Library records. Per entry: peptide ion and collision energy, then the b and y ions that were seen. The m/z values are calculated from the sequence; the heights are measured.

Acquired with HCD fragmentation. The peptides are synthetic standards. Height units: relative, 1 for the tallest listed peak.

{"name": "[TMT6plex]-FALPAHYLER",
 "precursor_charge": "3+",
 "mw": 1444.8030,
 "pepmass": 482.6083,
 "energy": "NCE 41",
 "ions": [[175.119,0.340,"y1+"],[304.162,0.050,"y2+"],[359.188,0.100,"y5++"],[377.239,0.440,"b1+"],[417.246,0.200,"y3+"],[448.276,1.000,"b2+"],[561.360,0.860,"b3+"],[580.309,0.500,"y4+"],[658.413,0.070,"b4+"],[717.368,0.160,"y5+"],[729.450,0.200,"b5+"],[788.405,0.120,"y6+"],[885.458,0.100,"y7+"]]}

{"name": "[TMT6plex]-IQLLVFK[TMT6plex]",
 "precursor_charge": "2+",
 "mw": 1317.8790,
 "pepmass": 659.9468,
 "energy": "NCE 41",
 "ions": [[343.254,0.710,"b1+"],[376.276,0.490,"y1+"],[471.313,1.000,"b2+"],[523.344,0.780,"y2+"],[584.397,0.740,"b3+"],[622.413,0.470,"y3+"],[697.481,0.790,"b4+"],[735.497,0.370,"y4+"],[796.549,0.380,"b5+"],[848.581,0.200,"y5+"],[943.618,0.080,"b6+"],[976.639,0.200,"y6+"]]}

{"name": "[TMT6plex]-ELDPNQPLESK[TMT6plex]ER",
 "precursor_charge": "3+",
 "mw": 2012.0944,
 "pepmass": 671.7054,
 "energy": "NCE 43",
 "ions": [[175.119,0.220,"y1+"],[304.162,0.030,"y2+"],[331.213,0.200,"y3++"],[359.213,0.430,"b1+"],[374.729,0.070,"y4++"],[439.251,0.010,"y5++"],[472.297,0.190,"b2+"],[544.319,0.080,"y7++"],[587.324,1.000,"b3+"],[608.348,0.010,"y8++"],[665.370,0.020,"y9++"],[684.377,0.050,"b4+"],[713.896,0.120,"y10++"],[748.451,0.060,"y4+"],[771.410,0.010,"y11++"],[798.419,0.080,"b5+"],[877.494,0.040,"y5+"],[926.478,0.030,"b6+"],[990.578,0.030,"y6+"],[1087.631,0.140,"y7+"],[1426.785,0.010,"y10+"]]}

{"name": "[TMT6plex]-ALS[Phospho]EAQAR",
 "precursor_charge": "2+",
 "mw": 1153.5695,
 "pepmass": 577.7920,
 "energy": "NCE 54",
 "ions": [[175.119,1.000,"y1+"],[246.156,0.220,"y2+"],[301.207,0.900,"b1+"],[374.215,0.080,"y3+"],[414.291,0.370,"b2+"],[445.252,0.360,"y4+"],[574.294,0.050,"y5+"]]}

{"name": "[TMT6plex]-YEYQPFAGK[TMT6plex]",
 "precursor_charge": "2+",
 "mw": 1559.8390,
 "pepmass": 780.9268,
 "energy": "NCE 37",
 "ions": [[376.276,0.150,"y1+"],[393.234,0.230,"b1+"],[433.297,0.260,"y2+"],[504.334,0.230,"y3+"],[522.276,0.550,"b2+"],[651.403,0.110,"y4+"],[685.339,0.330,"b3+"],[748.456,1.000,"y5+"],[813.398,0.470,"b4+"],[876.514,0.050,"y6+"],[910.451,0.020,"b5+"],[1039.577,0.080,"y7+"],[1057.519,0.070,"b6+"],[1128.556,0.040,"b7+"],[1168.620,0.060,"y8+"],[1185.578,0.020,"b8+"]]}

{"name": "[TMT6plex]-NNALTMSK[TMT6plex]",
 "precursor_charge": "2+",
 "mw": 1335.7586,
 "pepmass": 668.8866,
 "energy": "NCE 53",
 "ions": [[344.213,0.770,"b1+"],[376.276,0.200,"y1+"],[458.256,1.000,"b2+"],[463.308,0.160,"y2+"],[529.293,0.610,"b3+"],[594.348,0.080,"y3+"],[642.377,0.190,"b4+"],[695.396,0.050,"y4+"],[743.425,0.060,"b5+"],[808.480,0.030,"y5+"]]}

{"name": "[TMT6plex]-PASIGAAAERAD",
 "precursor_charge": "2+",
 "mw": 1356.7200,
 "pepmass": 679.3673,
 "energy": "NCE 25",
 "ions": [[134.045,0.070,"y1+"],[361.183,0.260,"y3+"],[398.260,0.150,"b2+"],[485.292,0.130,"b3+"],[561.263,0.130,"y5+"],[577.330,0.550,"b10++"],[598.376,0.310,"b4+"],[612.849,1.000,"b11++"],[703.337,0.100,"y7+"],[726.435,0.120,"b6+"],[760.358,0.260,"y8+"],[797.472,0.160,"b7+"],[868.509,0.110,"b8+"],[873.442,0.100,"y9+"],[960.474,0.130,"y10+"],[997.552,0.200,"b9+"]]}

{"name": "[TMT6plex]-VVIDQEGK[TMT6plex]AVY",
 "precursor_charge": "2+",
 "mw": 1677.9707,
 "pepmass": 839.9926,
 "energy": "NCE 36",
 "ions": [[329.239,0.960,"b1+"],[428.307,0.790,"b2+"],[541.391,0.290,"b3+"],[656.418,1.000,"b4+"],[664.403,0.590,"b8++"],[699.922,0.640,"b9++"],[709.445,0.100,"y4+"],[749.456,0.420,"b10++"],[766.466,0.470,"y5+"],[784.477,0.200,"b5+"],[895.509,0.200,"y6+"],[913.519,0.260,"b6+"],[970.541,0.100,"b7+"],[1023.567,0.490,"y7+"],[1138.594,0.360,"y8+"],[1251.678,0.300,"y9+"],[1350.747,0.340,"y10+"]]}

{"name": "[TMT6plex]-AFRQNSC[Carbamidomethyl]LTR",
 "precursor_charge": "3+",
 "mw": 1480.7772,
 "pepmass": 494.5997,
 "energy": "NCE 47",
 "ions": [[175.119,1.000,"y1+"],[276.167,0.240,"y2+"],[301.207,0.560,"b1+"],[302.692,0.110,"b3++"],[366.721,0.040,"b4++"],[389.251,0.200,"y3+"],[423.743,0.140,"b5++"],[448.276,0.300,"b2+"],[467.259,0.110,"b6++"],[517.762,0.030,"y8++"],[547.274,0.140,"b7++"],[549.281,0.150,"y4+"],[591.296,0.040,"y9++"],[604.377,0.100,"b3+"],[636.313,0.240,"y5+"],[654.340,0.050,"b9++"],[750.356,0.150,"y6+"],[878.415,0.130,"y7+"]]}

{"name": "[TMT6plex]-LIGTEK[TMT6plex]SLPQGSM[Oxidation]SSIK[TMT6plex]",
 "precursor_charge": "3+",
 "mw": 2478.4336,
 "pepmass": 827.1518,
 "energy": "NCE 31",
 "ions": [[343.254,0.231,"b1+"],[376.276,0.231,"y1+"],[456.338,0.154,"b2+"],[550.858,0.077,"b6++"],[576.392,0.077,"y3+"],[590.316,0.308,"y9++"],[594.374,0.231,"b7++"],[650.916,1.000,"b8++"],[663.424,0.077,"y4+"],[763.471,0.231,"b10++"],[835.498,0.077,"b12++"],[954.513,0.077,"y7+"],[1012.559,0.077,"y15++"],[1069.101,0.077,"y16++"],[1179.624,0.231,"y9+"],[1300.824,0.077,"b8+"]]}